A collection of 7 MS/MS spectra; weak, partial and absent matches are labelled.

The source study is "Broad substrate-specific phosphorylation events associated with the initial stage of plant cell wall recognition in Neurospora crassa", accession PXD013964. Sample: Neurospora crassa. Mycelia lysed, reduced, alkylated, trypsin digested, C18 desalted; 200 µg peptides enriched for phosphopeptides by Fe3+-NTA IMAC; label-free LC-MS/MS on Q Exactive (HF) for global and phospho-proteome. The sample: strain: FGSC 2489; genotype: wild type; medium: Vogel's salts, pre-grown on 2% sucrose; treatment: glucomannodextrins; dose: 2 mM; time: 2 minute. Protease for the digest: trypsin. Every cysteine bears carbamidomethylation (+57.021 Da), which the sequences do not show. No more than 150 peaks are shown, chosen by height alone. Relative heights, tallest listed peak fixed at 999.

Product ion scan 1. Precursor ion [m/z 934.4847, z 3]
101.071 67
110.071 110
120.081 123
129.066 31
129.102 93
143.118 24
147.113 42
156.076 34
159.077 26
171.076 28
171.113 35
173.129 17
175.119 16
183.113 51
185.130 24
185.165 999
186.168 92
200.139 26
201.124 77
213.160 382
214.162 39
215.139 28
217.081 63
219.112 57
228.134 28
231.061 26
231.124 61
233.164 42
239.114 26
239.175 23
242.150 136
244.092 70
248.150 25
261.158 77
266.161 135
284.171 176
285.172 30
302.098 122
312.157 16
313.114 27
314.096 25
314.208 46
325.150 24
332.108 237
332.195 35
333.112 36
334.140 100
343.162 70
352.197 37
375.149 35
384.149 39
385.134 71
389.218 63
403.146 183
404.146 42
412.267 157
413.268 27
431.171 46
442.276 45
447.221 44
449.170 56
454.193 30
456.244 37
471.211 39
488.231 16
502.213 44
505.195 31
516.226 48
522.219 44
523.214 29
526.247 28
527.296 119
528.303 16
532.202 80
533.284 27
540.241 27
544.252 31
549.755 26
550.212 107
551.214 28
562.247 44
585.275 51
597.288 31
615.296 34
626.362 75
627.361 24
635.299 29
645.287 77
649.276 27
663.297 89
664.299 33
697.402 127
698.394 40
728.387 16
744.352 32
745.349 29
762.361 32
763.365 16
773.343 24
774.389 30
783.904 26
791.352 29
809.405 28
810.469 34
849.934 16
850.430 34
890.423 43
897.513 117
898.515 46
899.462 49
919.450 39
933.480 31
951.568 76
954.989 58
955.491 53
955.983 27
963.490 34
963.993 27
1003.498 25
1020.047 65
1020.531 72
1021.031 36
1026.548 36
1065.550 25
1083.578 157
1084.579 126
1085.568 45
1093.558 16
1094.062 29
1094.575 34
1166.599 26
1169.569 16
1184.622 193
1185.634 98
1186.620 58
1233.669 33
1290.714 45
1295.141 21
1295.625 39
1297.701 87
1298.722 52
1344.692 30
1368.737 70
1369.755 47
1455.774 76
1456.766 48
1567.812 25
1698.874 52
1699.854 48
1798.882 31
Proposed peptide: IVTDDAFLQVDQSALTGESLAVDKHK picked at isotope +1
Match probability: 0.90
Formula: C122H198N32O43; Explained intensity: 74%; Backbone bonds with an ion: 23 of 25; Protein match: Plasma membrane ATPase (pma-1, P07038); Protein positions: 216-241; Measured neutral mass: 2800.432 Da (M+1 peak)
Peak identities: imm(Q) (101.071), imm(H) (110.071), imm(F) (120.081), y1-H2O (129.102), internal AV-CO (143.118), y1 (147.113), internal SA (159.077), internal AV (171.113), internal VT-CO (173.129), internal VT-H2O (183.113), internal AL (185.130), a2 (185.165), a2 13C (186.168), internal QV-CO (200.139), internal VT (201.124), b2 (213.160), b2 13C (214.162), internal LT (215.139), internal TD (217.081), internal AF (219.112), internal QV (228.134), internal DD (231.061), internal FL-CO (233.164), internal LQ (242.150), internal DQ (244.092), internal FL (261.158), y2-H2O (266.161), y2 (284.171), y2 13C (285.172), internal DDA (302.098), internal TDD-H2O (314.096), b3 (314.208), internal TDD (332.108), internal AFL (332.195), internal TDD 13C (333.112), internal DAF (334.140), internal QVD (343.162), internal TGES (375.149), internal FLQ (389.218), internal TDDA (403.146), internal TDDA 13C (404.146), y3 (412.267), y3 13C (413.268), internal DAFL (447.221), internal LQVD (456.244), b5-H2O (526.247), y4 (527.296), y4 13C (528.303), y10-H2O^2 (533.284), b5 (544.252), b6-H2O (597.288), b6 (615.296), y5 (626.362), y5 13C (627.361), y6 (697.402), y14^2 (728.387), b7-H2O (744.352), b7-H2O 13C (745.349), b7 (762.361), b7 13C (763.365), y15-NH3^2 (783.904), y7 (810.469), y16^2 (849.934), y16^2 13C (850.430), y8 (897.513), y8 13C (898.515), y17^2 (899.462), y18-NH3^2 (954.989), y18-NH3^2 13C (955.491), y18^2 (963.490), y18^2 13C (963.993), b9 (1003.498), y19^2 (1020.047), y9 (1026.548), y10-H2O (1065.550), y10 (1083.578), y10 13C (1084.579), b10-NH3 (1085.568), y20^2 (1093.558), y20^2 13C (1094.062), y11-H2O (1166.599), y11 (1184.622), y11 13C (1185.634), y22^2 (1186.620), y12 (1297.701), y13 (1368.737), y14 (1455.774), y14 13C (1456.766), y16 (1698.874), b16-H2O (1699.854)

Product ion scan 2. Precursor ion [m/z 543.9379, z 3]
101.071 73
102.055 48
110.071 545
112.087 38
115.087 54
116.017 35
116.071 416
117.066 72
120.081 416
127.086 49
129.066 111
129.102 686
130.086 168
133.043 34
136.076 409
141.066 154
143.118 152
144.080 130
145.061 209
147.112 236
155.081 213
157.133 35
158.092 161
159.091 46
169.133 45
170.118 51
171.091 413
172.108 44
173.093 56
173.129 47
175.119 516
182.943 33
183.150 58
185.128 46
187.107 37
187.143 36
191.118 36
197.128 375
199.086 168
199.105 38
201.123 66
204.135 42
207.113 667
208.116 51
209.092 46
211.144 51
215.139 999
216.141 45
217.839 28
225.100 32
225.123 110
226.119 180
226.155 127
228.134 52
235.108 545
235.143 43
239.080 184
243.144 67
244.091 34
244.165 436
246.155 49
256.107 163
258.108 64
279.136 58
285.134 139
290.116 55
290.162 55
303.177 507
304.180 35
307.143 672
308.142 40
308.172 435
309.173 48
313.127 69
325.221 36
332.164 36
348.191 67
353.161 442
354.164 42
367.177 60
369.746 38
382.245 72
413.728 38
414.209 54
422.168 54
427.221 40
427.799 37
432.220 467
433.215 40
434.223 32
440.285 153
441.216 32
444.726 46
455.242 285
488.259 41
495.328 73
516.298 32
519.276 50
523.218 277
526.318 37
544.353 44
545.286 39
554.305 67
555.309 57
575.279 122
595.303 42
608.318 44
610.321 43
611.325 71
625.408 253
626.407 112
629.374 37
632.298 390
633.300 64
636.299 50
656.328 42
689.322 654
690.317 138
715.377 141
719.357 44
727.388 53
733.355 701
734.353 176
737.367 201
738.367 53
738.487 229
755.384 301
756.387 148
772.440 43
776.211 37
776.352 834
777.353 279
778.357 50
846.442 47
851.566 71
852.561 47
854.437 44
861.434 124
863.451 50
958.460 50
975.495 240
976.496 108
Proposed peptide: GLHFVGSGVSGGE(+14.02)EGAR
Match probability: 0.90
Formula: C69H108N22O24; Explained intensity: 34%; Backbone bonds with an ion: 13 of 16; Protein match: 6-phosphogluconate dehydrogenase, decarboxylating (ppm-2, Q7SFZ4); Protein positions: 122-138; Measured neutral mass: 1628.792 Da
Peak identities: imm(E) (102.055), imm(H) (110.071), imm(R-NH3) (112.087), imm(F) (120.081), a2 (143.118), y1-NH3 (158.092), y1 (175.119), y2 (246.155), internal GGE(+14.02) (258.108), y5-H2O^2 (279.136), b3-H2O (290.162), y3 (303.177), y3 13C (304.180), y6-NH3^2 (308.142), b3 (308.172), b3 13C (309.173), y4-H2O (414.209), y4 (432.220), b4 (455.242), b5 (554.305), y5 (575.279), b6 (611.325), y6 (632.298), y6 13C (633.300), y7 (689.322), a8 (727.388), b8-H2O (737.367), b8-H2O 13C (738.367), b8 (755.384), b8 13C (756.387), y8 (776.352), y8 13C (777.353), y8 13C2 (778.357)

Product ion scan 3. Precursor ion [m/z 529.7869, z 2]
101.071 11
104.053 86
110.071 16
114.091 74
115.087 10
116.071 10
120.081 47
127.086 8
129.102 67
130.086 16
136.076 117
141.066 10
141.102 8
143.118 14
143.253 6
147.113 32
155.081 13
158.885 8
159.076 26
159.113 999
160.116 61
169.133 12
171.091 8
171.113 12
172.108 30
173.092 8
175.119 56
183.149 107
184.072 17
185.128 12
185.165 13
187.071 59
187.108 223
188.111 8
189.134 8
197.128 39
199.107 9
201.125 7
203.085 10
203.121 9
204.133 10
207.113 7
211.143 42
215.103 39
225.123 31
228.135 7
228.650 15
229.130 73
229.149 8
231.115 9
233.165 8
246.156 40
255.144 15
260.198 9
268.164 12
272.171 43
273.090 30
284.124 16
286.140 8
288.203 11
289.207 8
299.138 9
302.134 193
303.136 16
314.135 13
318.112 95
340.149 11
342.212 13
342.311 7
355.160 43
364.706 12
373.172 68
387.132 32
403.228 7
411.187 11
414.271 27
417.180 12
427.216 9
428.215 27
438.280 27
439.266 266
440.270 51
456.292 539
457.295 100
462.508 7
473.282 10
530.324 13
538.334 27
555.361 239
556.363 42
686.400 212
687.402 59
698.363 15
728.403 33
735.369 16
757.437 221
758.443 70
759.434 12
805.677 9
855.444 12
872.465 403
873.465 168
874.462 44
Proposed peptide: SVDAMVPIGR(+14.02)
Match probability: 0.80
Alternative assignments: none of these (prob. 0.20)
Measured neutral mass: 1057.559 Da
Peak identities: imm(M) (104.053), internal IG-CO (143.118), internal DA-CO (159.076), a2 (159.113), a2 13C (160.116), internal VP-CO (169.133), internal IG (171.113), y1-NH3 (172.108), internal PI-CO (183.149), internal DA (187.071), b2 (187.108), b2 13C (188.111), y1 (189.134), internal VP (197.128), internal AM (203.085), internal MV-CO (203.121), internal PI (211.143), internal VD (215.103), y2-NH3 (229.130), internal MV (231.115), y2 (246.156), internal PIG (268.164), b3-H2O (284.124), internal VDA (286.140), b3 (302.134), b3 13C (303.136), internal DAM (318.112), y3-NH3 (342.212), b4-H2O (355.160), b4 (373.172), internal VDAM (417.180), y4-H2O (438.280), y4-NH3 (439.266), y4-NH3 13C (440.270), y4 (456.292), y4 13C (457.295), y5-NH3 (538.334), y5 (555.361), y5 13C (556.363), y6 (686.400), y6 13C (687.402), y7 (757.437), y7 13C (758.443), y8-NH3 (855.444), y8 (872.465), y8 13C (873.465), y8 13C2 (874.462)

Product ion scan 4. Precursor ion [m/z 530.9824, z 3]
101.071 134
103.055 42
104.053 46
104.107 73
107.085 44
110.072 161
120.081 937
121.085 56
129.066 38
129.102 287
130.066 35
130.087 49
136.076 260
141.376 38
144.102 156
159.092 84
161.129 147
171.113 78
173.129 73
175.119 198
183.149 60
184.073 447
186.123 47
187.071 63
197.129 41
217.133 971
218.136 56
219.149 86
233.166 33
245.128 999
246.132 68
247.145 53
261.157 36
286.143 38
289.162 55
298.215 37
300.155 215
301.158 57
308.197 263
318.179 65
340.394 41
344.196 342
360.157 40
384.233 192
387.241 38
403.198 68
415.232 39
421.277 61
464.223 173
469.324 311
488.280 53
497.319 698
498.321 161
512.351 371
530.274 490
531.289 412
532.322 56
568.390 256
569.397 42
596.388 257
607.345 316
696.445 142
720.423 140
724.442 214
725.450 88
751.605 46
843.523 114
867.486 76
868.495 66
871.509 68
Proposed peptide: unknown
Measured neutral mass: 1589.925 Da

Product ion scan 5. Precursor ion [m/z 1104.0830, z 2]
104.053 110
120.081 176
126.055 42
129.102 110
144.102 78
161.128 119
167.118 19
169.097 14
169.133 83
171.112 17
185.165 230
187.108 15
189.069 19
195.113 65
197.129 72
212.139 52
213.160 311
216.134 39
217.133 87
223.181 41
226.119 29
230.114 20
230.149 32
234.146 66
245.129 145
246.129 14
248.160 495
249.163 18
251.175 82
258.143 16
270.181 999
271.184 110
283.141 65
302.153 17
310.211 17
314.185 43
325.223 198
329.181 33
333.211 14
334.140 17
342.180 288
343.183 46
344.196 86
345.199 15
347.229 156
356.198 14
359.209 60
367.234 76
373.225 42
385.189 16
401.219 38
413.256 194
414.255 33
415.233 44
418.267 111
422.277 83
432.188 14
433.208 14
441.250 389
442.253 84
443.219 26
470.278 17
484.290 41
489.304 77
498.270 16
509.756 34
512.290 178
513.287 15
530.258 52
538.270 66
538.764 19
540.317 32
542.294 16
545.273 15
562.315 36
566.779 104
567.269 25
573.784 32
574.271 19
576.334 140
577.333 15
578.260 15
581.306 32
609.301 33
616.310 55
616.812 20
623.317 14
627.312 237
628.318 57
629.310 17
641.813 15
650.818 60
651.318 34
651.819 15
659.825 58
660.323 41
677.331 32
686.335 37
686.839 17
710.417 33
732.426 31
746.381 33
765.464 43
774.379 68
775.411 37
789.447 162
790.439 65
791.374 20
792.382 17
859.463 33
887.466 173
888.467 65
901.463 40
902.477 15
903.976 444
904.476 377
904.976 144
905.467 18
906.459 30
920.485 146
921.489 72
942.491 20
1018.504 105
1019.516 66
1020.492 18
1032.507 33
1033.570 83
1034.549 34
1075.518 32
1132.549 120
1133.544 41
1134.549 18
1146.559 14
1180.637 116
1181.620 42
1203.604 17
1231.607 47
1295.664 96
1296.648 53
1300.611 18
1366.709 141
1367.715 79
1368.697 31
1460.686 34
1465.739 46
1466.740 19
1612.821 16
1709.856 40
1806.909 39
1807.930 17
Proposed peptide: unassigned
Measured neutral mass: 2206.151 Da

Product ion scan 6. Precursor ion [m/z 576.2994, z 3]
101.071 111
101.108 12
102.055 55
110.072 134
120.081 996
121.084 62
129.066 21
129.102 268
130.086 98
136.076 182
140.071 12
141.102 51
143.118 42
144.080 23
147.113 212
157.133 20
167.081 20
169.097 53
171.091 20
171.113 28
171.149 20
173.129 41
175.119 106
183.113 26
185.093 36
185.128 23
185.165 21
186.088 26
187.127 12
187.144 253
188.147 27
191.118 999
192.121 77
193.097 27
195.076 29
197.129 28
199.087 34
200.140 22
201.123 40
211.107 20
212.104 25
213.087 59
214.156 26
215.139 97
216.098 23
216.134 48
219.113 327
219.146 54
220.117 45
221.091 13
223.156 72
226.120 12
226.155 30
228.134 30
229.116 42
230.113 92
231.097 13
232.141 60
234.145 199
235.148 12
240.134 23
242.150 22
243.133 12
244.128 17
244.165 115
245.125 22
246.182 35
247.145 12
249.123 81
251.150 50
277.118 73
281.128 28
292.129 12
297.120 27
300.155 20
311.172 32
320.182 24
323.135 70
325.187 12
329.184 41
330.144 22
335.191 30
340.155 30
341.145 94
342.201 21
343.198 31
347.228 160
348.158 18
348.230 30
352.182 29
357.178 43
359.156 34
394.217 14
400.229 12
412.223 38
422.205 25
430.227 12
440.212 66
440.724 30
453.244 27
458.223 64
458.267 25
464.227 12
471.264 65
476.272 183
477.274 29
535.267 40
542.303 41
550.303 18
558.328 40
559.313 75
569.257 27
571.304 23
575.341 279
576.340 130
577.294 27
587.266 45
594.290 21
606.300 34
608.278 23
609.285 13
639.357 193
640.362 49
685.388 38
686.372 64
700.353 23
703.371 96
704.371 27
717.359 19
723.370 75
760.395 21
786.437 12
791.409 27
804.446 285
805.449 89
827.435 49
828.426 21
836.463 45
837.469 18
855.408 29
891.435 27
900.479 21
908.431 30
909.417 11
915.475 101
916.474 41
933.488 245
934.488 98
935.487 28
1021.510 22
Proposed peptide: TLAGGAYTVSTPAAAAM(+15.99)R picked at isotope +2
Match probability: 0.80
Alternative assignments: none of these (prob. 0.20)
Measured neutral mass: 1725.876 Da (M+2 peak)
Peak identities: imm(Y) (136.076), y1 (175.119), a2 (187.144), a2 13C (188.147), b2-H2O (197.129), b2 (215.139), y7-CH4SO^2 (320.182), b4-H2O (325.187), b4 (343.198), y7^2 (352.182), y4-CH4SO (400.229), b6-H2O (453.244), y4 (464.227), y5-CH4SO (471.264), y5 (535.267), y6-CH4SO (542.303), y6 (606.300), y7-CH4SO (639.357), y7-CH4SO 13C (640.362), b8-H2O (717.359), y9-CH4SO (827.435), y9 (891.435)

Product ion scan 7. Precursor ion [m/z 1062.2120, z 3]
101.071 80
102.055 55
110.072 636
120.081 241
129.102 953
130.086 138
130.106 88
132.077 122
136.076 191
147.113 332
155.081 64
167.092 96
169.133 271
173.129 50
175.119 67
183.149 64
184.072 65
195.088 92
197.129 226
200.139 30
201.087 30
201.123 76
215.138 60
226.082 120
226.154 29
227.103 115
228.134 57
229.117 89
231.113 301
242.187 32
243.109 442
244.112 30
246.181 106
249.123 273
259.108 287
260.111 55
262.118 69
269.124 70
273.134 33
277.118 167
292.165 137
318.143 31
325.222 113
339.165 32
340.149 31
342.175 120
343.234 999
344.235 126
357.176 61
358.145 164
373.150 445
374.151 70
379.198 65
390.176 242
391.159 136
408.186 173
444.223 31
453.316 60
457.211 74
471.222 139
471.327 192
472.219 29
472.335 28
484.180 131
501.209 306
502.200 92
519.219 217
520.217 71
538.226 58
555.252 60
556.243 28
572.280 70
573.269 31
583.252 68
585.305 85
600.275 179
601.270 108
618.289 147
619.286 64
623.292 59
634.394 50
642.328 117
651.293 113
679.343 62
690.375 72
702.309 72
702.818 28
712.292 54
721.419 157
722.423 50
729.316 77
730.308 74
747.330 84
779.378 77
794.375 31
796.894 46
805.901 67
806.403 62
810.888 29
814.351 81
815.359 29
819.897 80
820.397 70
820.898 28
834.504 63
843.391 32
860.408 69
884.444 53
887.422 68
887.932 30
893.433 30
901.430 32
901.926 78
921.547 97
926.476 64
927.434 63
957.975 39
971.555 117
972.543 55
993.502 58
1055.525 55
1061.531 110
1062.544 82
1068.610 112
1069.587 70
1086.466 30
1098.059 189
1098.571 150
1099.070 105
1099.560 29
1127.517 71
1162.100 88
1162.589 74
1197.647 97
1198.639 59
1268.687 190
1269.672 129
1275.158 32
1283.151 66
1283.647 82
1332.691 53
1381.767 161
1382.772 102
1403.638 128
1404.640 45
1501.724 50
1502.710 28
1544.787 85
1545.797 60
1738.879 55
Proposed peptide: EFNQVEIKPEMVGHYLAEFSISYKPVK picked at isotope +2
Match probability: 0.99
Formula: C148H224N34O42S; Explained intensity: 73%; Backbone bonds with an ion: 22 of 26; Protein match: Ribosomal protein S12 (NCU00971, Q7SGF1); Protein positions: 108-134; Measured neutral mass: 3183.614 Da (M+2 peak)
Peak identities: imm(Q) (101.071), a1 (102.055), imm(H) (110.072), imm(F) (120.081), y1-H2O (129.102), y1-NH3 (130.086), y1-H2O 13C (130.106), imm(Y) (136.076), y1 (147.113), internal GH-CO (167.092), internal PV-CO (169.133), internal SI-CO (173.129), internal GH (195.088), internal PV (197.129), internal QV-CO (200.139), internal AE (201.087), internal SI (201.123), internal KP (226.154), internal PE (227.103), internal QV (228.134), internal VE (229.117), internal MV (231.113), internal IK (242.187), internal NQ (243.109), internal NQ 13C (244.112), y2 (246.181), a2 (249.123), b2-H2O (259.108), b2-H2O 13C (260.111), internal FN (262.118), b2 (277.118), internal YK (292.165), y3-H2O (325.222), internal QVE-H2O (339.165), internal NQV (342.175), y3 (343.234), y3 13C (344.235), internal QVE (357.176), b3-H2O (373.150), b3-H2O 13C (374.151), internal SYK (379.198), internal FNQ (390.176), b3 (391.159), y4-H2O (453.316), internal PEMV (457.211), y4 (471.327), y4 13C (472.335), b4-H2O (501.209), b4-NH3 (502.200), b4 (519.219), b5-H2O (600.275), b5-NH3 (601.270), b5 (618.289), y5 (634.394), internal PEMVGH (651.293), y6 (721.419), y6 13C (722.423), b6-H2O (729.316), b6-NH3 (730.308), b6 (747.330), b14-H2O^2 (810.888), b14^2 (819.897), b14^2 13C (820.397), b14^2 13C2 (820.898), y7 (834.504), b7-NH3 (843.391), b7 (860.408), b15^2 (901.430), b15^2 13C (901.926), y8 (921.547), b16^2 (957.975), b17^2 (993.502), parent-H2O^3 (1055.525), y9 (1068.610), y19^2 (1098.059), y20^2 (1162.100), y10 (1197.647), y11 (1268.687), y22^2 (1283.151), y22^2 13C (1283.647), y23^2 (1332.691), y12 (1381.767), y12 13C (1382.772), b13 (1501.724), y15 (1738.879)